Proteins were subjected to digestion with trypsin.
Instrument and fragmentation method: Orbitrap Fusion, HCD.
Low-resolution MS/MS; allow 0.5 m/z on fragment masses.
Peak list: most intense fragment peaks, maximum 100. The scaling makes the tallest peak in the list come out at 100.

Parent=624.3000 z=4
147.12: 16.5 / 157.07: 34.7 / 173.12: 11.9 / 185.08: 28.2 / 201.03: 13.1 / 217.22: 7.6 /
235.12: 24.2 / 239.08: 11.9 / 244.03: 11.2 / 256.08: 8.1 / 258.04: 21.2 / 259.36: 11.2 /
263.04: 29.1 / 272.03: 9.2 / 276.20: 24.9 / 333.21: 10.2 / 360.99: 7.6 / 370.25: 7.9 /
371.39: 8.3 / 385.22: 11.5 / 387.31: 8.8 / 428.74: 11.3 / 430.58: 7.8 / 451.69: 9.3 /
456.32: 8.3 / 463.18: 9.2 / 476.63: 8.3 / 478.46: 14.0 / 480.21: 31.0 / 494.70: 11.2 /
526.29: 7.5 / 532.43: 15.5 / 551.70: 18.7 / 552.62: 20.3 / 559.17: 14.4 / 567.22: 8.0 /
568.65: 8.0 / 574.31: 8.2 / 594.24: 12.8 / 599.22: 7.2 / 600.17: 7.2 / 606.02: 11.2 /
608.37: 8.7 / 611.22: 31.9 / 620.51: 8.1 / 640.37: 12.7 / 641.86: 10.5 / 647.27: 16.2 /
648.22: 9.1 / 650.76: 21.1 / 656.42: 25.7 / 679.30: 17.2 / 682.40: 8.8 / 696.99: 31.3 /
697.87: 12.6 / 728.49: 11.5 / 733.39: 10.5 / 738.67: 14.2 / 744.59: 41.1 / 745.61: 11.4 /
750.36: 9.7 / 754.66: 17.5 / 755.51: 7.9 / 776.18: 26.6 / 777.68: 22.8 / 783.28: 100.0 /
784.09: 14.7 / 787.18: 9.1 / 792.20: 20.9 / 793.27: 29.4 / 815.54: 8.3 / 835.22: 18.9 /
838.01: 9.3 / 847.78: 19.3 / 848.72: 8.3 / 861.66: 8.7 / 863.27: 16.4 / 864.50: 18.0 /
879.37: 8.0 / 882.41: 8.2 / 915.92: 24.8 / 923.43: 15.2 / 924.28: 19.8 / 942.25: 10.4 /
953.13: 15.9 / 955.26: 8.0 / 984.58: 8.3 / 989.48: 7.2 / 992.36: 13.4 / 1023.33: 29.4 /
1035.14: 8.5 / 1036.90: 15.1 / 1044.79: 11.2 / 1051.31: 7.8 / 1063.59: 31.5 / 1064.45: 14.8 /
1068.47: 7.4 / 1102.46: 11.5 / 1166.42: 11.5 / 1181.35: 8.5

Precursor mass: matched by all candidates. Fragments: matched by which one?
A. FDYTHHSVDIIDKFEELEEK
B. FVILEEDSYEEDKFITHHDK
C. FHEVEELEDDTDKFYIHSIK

(A)
Matched b and y ions stand at 26 for A, 6 for B and 7 for C.

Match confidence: 99%
What each peak is: 147.12 y1, 276.20 y2, 647.27 y5, 776.18 y6, 923.43 y7, 1051.31 y8, 526.29 y8++, 1166.42 y9, 640.37 y10++, 696.99 y11++, 754.66 y12++, 611.22 y15+++, 984.58 y16++, 1035.14 y17++, 744.59 y18+++, 263.04 b2, 1102.46 b9, 551.70 b9++, 608.37 b10++, 599.22 b10-H2O++, 235.12 a2, 648.22 y5 13C